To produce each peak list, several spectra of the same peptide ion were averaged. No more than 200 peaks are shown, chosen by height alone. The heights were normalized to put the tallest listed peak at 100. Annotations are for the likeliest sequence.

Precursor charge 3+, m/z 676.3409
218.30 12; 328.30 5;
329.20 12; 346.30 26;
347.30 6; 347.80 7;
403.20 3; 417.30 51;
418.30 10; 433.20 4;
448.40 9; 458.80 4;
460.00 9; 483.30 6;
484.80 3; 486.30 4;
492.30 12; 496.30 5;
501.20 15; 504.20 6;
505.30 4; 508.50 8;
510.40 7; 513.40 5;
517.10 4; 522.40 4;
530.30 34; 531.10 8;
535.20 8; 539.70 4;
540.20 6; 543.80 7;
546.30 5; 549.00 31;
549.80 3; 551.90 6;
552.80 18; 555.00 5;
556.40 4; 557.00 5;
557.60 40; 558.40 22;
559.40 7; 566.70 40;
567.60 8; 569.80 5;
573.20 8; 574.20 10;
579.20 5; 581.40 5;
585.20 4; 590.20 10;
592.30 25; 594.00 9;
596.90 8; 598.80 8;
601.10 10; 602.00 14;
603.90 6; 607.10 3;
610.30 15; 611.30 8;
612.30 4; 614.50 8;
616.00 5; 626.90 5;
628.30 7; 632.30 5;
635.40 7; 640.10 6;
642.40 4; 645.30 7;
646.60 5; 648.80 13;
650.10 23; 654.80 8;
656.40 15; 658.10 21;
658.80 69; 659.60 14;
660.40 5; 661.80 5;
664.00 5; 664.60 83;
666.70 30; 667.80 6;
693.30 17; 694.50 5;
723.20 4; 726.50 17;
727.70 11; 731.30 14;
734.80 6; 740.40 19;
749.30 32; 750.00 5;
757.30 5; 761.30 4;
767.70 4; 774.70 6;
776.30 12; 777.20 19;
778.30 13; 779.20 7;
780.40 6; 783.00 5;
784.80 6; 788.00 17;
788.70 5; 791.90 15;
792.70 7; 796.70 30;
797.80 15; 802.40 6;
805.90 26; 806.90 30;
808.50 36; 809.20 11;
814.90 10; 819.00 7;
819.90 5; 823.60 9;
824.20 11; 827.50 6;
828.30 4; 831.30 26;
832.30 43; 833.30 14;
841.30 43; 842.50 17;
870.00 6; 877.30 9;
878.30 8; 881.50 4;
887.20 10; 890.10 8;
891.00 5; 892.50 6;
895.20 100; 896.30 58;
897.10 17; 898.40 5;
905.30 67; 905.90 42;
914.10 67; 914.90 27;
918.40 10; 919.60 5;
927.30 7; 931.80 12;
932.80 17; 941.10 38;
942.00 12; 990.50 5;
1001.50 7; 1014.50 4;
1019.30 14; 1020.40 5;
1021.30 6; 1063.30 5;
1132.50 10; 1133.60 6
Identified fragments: {"218.30": "y2 +AK", "346.30": "y3 +Q", "417.30": "y4 +A", "530.30": "y5 +I", "693.30": "y6 +Y", "808.50": "y7 +D", "895.20": "y8 +S", "448.40": "y8 2+", "914.10": "y17 2+", "831.30": "b8", "918.40": "b9 +S", "460.00": "b9 2+", "1132.50": "b11 +TL", "566.70": "b11 2+", "610.30": "b12 2+ +S", "749.30": "b14 2+ +DY", "805.90": "b15 2+ +I", "841.30": "b16 2+ +A", "905.30": "b17 2+ +Q", "941.10": "b18 2+ +A", "329.20": "y3-NH3", "658.80": "b13-H2O 2+", "418.30": "y4 iso1", "896.30": "y8 iso1", "919.60": "b9 iso1", "1133.60": "b11 iso1"}
Likeliest peptide: TVASTHAYSTLSDYIAQAK (confidence 99%)
Formula: C89H139N23O31 | From protein: Probable phosphatase YcdX (ycdX, P75914) | Residues: 10-28

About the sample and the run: Organism: Escherichia coli. The fragments were produced by CID. Fragments were measured at unit resolution, so match them within 0.5 m/z.